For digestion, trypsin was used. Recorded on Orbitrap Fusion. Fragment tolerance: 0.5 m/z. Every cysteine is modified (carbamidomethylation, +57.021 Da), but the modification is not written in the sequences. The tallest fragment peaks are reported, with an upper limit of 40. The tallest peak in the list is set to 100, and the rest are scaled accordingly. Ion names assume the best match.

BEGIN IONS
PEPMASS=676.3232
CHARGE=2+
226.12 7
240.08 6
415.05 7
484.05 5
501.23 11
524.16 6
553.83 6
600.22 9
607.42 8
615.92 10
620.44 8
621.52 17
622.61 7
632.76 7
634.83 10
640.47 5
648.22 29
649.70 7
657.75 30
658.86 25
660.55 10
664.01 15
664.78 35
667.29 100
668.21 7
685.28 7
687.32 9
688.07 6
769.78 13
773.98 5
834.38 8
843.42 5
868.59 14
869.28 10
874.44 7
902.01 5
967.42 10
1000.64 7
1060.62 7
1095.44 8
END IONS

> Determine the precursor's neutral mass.
Multiplying (m/z − 1.00728) by 2 gives a neutral mass of 1350.632 Da.

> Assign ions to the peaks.
y4 at 501.23, y5 +F at 648.22, y8 +VGY at 967.42, y9 +Q at 1095.44, b2-NH3 at 240.08, b5-NH3 at 524.16, b6-NH3 at 687.32, b7-NH3 at 834.38, precursor-H2O(2+) at 667.29

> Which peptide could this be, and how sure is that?
QQQVGYFPNDR
Estimated confidence: almost certain

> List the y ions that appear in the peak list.
y4, y5, y8 and y9.

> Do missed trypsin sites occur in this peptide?
Missed cleavages: none.

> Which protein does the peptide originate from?
DUF3598 domain-containing protein (KP509_03G040100, A0A8T2UZ78), residues 138 to 148.